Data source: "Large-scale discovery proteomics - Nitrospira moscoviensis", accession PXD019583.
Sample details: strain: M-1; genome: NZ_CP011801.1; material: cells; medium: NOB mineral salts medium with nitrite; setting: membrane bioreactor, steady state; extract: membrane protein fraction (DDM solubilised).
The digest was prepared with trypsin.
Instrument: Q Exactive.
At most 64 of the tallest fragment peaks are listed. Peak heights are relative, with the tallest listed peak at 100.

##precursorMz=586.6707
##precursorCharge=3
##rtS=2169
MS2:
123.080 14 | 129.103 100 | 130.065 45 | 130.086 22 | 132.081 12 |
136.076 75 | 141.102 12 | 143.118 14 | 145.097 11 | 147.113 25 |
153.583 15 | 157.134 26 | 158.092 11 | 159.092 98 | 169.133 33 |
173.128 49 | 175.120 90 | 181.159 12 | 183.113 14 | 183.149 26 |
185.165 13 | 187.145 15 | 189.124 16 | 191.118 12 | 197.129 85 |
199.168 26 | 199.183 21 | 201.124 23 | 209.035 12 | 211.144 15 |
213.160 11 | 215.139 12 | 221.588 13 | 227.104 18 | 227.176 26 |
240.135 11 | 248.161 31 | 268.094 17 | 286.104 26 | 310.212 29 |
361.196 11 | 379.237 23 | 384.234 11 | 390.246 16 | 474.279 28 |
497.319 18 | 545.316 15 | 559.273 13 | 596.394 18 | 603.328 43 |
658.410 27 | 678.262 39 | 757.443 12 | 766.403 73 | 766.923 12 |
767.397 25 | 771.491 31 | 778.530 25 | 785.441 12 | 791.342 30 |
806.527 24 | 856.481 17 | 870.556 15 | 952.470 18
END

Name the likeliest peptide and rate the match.
ILNRVPLWYELWR
Conf.: very strong, 99%

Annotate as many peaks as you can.
immonium W 159.092
y1 175.120
immonium Y 136.076
y5 766.403
y4 603.328
int(VPL) 310.212
y3 474.279
b2 227.176
a7 778.530
b7 806.527
a2 199.183
b5 596.394
b4 497.319
y6 952.470
int(LNR) 384.234
y1-NH3 158.092
y2 361.196

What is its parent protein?
Putative Efflux transporter, membrane fusion protein (NITMOv2_4292, A0A0K2GIH5), residues 437 to 449.

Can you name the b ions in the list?
b2, b4, b5 and b7.

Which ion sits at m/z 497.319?
m/z 497.319 represents b4, namely the first 4 residues (ILNR), charge 1+.

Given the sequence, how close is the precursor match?
Calculation gives m/z 586.6665, hence an error of +7.1 ppm.